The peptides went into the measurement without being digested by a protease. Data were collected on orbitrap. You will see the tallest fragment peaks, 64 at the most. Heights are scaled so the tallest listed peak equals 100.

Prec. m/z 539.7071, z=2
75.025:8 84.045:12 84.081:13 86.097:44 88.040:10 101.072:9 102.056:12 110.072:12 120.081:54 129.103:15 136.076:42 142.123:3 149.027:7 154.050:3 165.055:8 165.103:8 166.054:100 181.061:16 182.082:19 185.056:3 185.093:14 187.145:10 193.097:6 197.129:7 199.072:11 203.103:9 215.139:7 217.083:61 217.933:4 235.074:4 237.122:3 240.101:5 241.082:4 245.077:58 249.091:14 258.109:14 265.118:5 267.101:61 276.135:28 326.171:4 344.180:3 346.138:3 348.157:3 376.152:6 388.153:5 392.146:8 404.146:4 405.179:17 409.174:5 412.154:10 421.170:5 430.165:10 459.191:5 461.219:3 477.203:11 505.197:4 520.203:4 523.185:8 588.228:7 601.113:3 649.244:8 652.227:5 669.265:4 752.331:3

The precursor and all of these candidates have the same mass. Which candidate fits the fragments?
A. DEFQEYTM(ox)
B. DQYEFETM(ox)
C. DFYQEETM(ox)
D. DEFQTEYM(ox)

A. Series b and y, matched ions: 7 for A, 2 for B, 2 for C and 4 for D.

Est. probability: 0.99
Labelled peaks: 84.045 = imm. E-18, 88.040 = a(1), 101.072 = imm. Q, 102.056 = imm. E, 120.081 = imm. F, 136.076 = imm. Y, 166.054 = y(1), 203.103 = y(2)-64, 217.083 = a(2), 237.122 = internal YT-28, 245.077 = b(2), 249.091 = y(2)-18, 258.109 = internal QE, 265.118 = internal YT, 267.101 = y(2), 276.135 = internal FQ, 392.146 = b(3), 405.179 = internal EFQ, 412.154 = y(3)-18, 421.170 = internal QEY, 430.165 = y(3), 520.203 = b(4), 649.244 = b(5)